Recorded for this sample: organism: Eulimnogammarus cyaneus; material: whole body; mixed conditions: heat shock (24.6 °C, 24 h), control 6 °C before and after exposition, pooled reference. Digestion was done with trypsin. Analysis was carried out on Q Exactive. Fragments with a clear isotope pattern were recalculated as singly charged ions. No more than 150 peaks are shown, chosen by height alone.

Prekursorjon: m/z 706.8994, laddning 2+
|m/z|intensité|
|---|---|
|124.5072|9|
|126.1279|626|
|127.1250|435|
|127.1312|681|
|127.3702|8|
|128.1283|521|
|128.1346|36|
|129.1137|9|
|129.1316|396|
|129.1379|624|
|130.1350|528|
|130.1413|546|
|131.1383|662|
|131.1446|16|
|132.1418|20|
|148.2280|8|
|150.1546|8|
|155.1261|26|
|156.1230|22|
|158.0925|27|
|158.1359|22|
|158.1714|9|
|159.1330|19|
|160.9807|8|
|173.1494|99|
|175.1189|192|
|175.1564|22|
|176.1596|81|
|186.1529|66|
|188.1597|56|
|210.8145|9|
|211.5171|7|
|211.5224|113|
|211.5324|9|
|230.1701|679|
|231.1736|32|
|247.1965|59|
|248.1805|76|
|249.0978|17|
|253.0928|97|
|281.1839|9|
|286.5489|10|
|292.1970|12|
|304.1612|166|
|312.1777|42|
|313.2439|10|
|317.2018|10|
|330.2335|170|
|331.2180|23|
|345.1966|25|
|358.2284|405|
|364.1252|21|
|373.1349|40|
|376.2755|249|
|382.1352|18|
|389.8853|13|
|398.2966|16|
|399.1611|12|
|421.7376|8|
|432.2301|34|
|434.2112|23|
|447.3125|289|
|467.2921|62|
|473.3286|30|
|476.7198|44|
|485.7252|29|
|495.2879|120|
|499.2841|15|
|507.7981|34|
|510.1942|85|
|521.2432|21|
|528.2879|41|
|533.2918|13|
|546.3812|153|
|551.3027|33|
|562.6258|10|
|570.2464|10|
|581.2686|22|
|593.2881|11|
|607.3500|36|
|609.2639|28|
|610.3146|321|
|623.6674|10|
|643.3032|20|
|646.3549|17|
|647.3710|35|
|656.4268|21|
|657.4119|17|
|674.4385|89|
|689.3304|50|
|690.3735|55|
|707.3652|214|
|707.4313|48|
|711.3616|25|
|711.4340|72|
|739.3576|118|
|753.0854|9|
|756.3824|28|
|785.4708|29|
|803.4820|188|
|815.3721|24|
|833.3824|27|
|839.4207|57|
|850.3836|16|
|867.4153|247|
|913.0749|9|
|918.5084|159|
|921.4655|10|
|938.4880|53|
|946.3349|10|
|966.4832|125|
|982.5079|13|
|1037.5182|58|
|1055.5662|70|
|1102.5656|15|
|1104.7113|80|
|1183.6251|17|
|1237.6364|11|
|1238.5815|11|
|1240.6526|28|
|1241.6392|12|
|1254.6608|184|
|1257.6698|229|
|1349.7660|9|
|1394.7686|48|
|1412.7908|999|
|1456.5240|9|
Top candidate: (+229.16)-QHDEQVAK(+229.16)
Estimated probability: 0.99
Molecular formula: C55[13C]8H103N15[15N]2O19
Error: +1.2 ppm
Bond coverage: 7 of 7
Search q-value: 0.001
Neutral mass: 1411.784 Da
Residues the ladder does not order: none
What each peak is: 126.13 = tag reporter; 127.13 = tag reporter; 127.13 = tag reporter; 128.13 = tag reporter; 128.13 = tag reporter; 129.13 = tag reporter; 129.14 = tag reporter; 130.14 = tag reporter; 130.14 = tag reporter; 131.14 = tag reporter; 131.14 = tag reporter; 132.14 = tag reporter 13C; 230.17 = cleaved tag; 231.17 = cleaved tag 13C; 330.23 = a1; 358.23 = b1; 364.13 = internal HDE-H2O; 373.13 = internal DEQ; 376.28 = y1; 382.14 = internal HDE; 434.21 = b5 2+; 447.31 = y2; 467.29 = a2; 495.29 = b2; 510.19 = internal HDEQ; 528.29 = y7 2+; 546.38 = y3; 593.29 = b3-NH3; 610.31 = b3; 656.43 = y4-H2O; 657.41 = y4-NH3; 674.44 = y4; 711.36 = a4; 739.36 = b4; 785.47 = y5-H2O; 803.48 = y5; 839.42 = a5; 850.38 = b5-NH3; 867.42 = b5; 918.51 = y6; 938.49 = a6; 966.48 = b6; 1037.52 = b7; 1055.57 = y7; 1412.79 = prec